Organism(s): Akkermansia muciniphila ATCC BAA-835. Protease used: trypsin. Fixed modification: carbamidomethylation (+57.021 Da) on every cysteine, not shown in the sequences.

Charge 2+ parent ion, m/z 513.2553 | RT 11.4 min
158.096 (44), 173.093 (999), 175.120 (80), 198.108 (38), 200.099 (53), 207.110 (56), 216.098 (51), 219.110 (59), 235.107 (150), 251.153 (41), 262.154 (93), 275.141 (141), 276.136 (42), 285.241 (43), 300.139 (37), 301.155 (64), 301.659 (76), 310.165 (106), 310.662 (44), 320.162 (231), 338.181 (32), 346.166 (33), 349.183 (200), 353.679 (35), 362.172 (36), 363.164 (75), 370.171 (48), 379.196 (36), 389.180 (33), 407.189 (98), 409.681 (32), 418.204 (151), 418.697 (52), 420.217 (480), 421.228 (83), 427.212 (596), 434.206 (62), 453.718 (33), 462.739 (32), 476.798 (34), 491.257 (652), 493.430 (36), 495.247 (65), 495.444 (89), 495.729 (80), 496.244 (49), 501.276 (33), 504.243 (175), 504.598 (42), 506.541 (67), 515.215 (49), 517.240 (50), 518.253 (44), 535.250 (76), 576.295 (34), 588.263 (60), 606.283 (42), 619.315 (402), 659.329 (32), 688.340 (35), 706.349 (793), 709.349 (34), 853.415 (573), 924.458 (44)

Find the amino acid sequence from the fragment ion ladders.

With a charge of 2+, the precursor at m/z 513.2553 amounts to 1024.496 Da as a neutral molecule.

From a start of water plus a proton (19.018), the y ions read from the C-terminal end:
y1 175.120: +156.102 = R
y2 262.154: +87.034 = S
y3 349.183: +87.029 = S
y4 420.217: +71.034 = A
y5 491.257: +71.040 = A
y6 619.315: +128.058 = Q
y7 706.349: +87.034 = S
y8 853.415: +147.066 = F
y9 924.458: +71.043 = A
The gap from the last y ion to the whole peptide (MH+) is 101.05, which corresponds to T

Stepping through the b ions from the N-terminus, beginning from a proton (1.007):
b2 173.093: +172.086 = a gap, perhaps A + T
b3 320.162: +147.069 = F
b4 407.189: +87.027 = S
b5 535.250: +128.061 = Q
b6 606.283: +71.033 = A

matched_peptide = TAFSQAASSR; calculated_mass = 1024.494 Da.

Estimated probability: 0.99
Annotated peaks: 173.093 b2, 175.120 y1, 216.098 int SQ, 235.107 int FS, 262.154 y2, 301.155 y6-H2O 2+, 310.165 y6 2+, 320.162 b3, 349.183 y3, 353.679 y7 2+, 363.164 int FSQ, 379.196 a4, 389.180 b4-H2O, 407.189 b4, 418.204 y8-H2O 2+, 418.697 y8-NH3 2+, 420.217 y4, 427.212 y8 2+, 434.206 int AFSQ, 453.718 y9-H2O 2+, 462.739 y9 2+, 491.257 y5, 504.243 parent-H2O 2+, 517.240 b5-H2O, 535.250 b5, 606.283 b6, 619.315 y6, 688.340 y7-H2O, 706.349 y7, 853.415 y8, 924.458 y9